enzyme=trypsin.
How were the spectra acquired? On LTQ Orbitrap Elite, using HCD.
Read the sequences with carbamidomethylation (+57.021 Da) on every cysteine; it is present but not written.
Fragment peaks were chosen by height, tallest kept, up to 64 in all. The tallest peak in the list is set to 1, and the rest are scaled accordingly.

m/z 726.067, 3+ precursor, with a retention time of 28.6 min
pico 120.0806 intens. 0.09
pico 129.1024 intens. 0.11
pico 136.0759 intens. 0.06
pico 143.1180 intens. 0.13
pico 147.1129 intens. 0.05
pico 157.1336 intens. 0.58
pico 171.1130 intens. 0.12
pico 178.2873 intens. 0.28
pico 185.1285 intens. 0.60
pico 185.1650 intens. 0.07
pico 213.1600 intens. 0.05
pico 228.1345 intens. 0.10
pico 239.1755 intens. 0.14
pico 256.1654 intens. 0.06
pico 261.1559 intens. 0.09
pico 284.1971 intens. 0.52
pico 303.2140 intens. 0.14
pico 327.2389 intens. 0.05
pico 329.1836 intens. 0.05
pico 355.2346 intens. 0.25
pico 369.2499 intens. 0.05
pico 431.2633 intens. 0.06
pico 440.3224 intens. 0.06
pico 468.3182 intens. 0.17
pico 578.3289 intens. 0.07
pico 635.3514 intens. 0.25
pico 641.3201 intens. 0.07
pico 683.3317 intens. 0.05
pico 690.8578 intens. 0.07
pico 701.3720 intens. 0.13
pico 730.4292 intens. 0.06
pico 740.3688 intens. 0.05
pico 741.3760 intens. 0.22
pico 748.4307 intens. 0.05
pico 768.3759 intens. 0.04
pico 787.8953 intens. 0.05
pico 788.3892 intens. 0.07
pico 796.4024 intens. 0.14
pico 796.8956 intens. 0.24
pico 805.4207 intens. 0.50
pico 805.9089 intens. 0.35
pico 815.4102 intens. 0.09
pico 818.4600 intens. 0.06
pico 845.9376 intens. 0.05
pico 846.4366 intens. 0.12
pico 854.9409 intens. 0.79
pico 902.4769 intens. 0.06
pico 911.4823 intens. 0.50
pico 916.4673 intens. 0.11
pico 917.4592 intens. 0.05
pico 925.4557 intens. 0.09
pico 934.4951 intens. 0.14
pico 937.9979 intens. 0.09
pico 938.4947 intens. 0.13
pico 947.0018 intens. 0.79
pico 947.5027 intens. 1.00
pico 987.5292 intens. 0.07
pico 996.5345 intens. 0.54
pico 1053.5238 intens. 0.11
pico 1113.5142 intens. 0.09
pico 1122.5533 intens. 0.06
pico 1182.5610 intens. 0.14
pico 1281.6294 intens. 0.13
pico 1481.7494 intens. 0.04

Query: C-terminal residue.
K, that is, lysine.

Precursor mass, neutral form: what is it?
With 1.00728 as the proton mass, (m/z − 1.00728) × 3 = 2175.179 Da.

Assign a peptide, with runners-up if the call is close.
ALVALVQTVVEHTNPWDRK 0.99

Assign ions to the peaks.
147.1129 (y(1)); 303.2140 (y(2)); 701.3720 (y(5)); 815.4102 (y(6)); 916.4673 (y(7)); 1053.5238 (y(8)); 1182.5610 (y(9)); 1281.6294 (y(10)); 641.3201 (y(10)²⁺); 690.8578 (y(11)²⁺); 1481.7494 (y(12)); 741.3760 (y(12)²⁺); 854.9409 (y(14)²⁺); 911.4823 (y(15)²⁺); 947.0018 (y(16)²⁺); 996.5345 (y(17)²⁺); 185.1285 (b(2)); 284.1971 (b(3)); 355.2346 (b(4)); 468.3182 (b(5)); 129.1024 (y(1)-H2O); 796.4024 (y(13)-H2O²⁺); 796.8956 (y(13)-NH3²⁺); 845.9376 (y(14)-H2O²⁺); 846.4366 (y(14)-NH3²⁺); 902.4769 (y(15)-H2O²⁺); 937.9979 (y(16)-H2O²⁺); 938.4947 (y(16)-NH3²⁺); 987.5292 (y(17)-H2O²⁺); 157.1336 (a(2)); 327.2389 (a(4)); 440.3224 (a(5)); 185.1650 (LV-CO internal); 213.1600 (LV internal); 329.1836 (VQT internal); 947.5027 (y(16)²⁺ iso1)
Probably co-isolated: GIGMGNLGPAGMGMEGIGFGINK/3 at m/z 726.69, with 171.1130 (b(2)); 228.1345 (b(3)); 261.1559 (y(2)); 431.2633 (y(4)); 578.3289 (y(5)); 635.3514 (y(6)); 748.4307 (y(7)); 925.4557 (b(11)); 934.4951 (y(9)); 1113.5142 (b(13))